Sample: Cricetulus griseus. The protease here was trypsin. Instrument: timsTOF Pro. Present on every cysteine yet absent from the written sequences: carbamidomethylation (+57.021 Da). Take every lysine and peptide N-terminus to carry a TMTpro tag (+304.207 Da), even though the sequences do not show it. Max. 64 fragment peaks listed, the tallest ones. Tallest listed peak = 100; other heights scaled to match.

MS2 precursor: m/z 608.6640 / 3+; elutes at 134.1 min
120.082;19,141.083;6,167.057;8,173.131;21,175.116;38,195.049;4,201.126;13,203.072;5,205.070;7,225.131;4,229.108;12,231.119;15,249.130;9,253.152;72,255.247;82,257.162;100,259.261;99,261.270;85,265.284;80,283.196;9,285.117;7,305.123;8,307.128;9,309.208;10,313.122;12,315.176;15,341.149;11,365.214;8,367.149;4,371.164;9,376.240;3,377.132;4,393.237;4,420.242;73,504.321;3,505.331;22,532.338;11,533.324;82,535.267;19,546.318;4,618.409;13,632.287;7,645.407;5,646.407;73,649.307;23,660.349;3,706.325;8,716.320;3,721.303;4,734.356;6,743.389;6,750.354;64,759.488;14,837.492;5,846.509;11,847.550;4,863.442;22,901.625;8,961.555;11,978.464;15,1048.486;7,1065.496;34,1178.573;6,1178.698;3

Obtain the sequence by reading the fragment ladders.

The precursor appears at m/z 608.6640 with charge 3+; its neutral mass is 1822.970 Da.

y series, read from the C-terminus, starting from water plus a proton (19.018):
y1 175.116: +156.098 = R
y? 535.267: +360.151 = unidentified residues
y? 649.307: +114.040 = N
y? 750.354: +101.047 = T
y? 863.442: +113.088 = L/I
y? 978.464: +115.022 = D
y? 1065.496: +87.032 = S
y? 1178.573: +113.077 = L/I
MH+ minus the last y ion: 645.40 = unidentified residues

b-ion series, N-terminus onward, starting at 1.007 (a proton):
b1 420.242: +419.235 = D with the terminal +304.21
b2 533.324: +113.082 = L/I
b3 646.407: +113.083 = L/I
b4 759.488: +113.081 = L/I
b5 846.509: +87.021 = S
b6 961.555: +115.046 = D

Partial sequence: DLLLSDLTN<gap 360.151>R. I and L are not distinguished.

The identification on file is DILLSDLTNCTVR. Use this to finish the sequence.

C(+57.02)TV accounts for the 360.151 gap (calc. 360.147).
The peptide's calculated mass is 1822.978 Da.

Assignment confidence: very high, 99%
Peak labels: 175.12 [y1] | 535.27 [y4] | 649.31 [y5] | 750.35 [y6] | 863.44 [y7] | 978.46 [y8] | 1065.50 [y9] | 1178.57 [y10] | 420.24 [b1] | 533.32 [b2] | 646.41 [b3] | 759.49 [b4] | 846.51 [b5] | 961.56 [b6] | 257.16 [y2-NH3] | 632.29 [y5-NH3] | 1048.49 [y9-NH3] | 505.33 [a2] | 618.41 [a3]